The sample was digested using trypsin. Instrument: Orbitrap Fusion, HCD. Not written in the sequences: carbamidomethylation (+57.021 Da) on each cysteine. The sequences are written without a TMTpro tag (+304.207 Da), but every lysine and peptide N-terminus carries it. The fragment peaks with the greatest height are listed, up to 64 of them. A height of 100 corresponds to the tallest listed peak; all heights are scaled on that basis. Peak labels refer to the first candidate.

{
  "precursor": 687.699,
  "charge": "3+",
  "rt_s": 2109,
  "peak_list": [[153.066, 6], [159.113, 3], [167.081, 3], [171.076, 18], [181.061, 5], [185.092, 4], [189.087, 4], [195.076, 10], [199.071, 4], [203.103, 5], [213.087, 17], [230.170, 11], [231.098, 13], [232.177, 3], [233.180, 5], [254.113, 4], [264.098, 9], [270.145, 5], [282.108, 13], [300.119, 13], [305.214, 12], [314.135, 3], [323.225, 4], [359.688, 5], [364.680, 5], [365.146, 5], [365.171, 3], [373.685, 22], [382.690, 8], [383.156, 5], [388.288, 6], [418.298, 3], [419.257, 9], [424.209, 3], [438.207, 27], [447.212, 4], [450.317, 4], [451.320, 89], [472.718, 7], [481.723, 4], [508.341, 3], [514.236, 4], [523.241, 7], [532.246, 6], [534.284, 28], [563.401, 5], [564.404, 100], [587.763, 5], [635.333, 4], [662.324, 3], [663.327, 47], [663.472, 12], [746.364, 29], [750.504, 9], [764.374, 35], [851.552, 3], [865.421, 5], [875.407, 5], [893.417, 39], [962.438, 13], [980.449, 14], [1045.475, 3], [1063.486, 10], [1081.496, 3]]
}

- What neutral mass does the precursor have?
  2060.075 Da [(m/z − 1.00728) × 3].

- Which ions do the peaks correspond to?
  * 171.076 = internal ST-H2O
* 189.087 = internal ST
* 203.103 = internal ET-CO
* 213.087 = internal ET-H2O
* 231.098 = internal ET
* 305.214 = intact tag
* 419.257 = b1
* 451.320 = y1
* 534.284 = b2
* 564.404 = y2
* 635.333 = a3
* 663.327 = b3
* 663.472 = y3
* 746.364 = b4-H2O
* 750.504 = y4
* 764.374 = b4
* 851.552 = y5
* 865.421 = a5
* 875.407 = b5-H2O
* 893.417 = b5
* 962.438 = b6-H2O
* 980.449 = b6
* 1063.486 = b7-H2O
* 1081.496 = b7

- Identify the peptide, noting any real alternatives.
  NDETESTETSVLK
Confidence in the match: 0.99

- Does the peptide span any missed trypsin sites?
  It has none.

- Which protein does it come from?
  RCG28869 (rCG_28869, A6HVL1), residues 556 to 568 (other genes whose proteins hold it: 1).

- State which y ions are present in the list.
  y1, y2, y3, y4 and y5.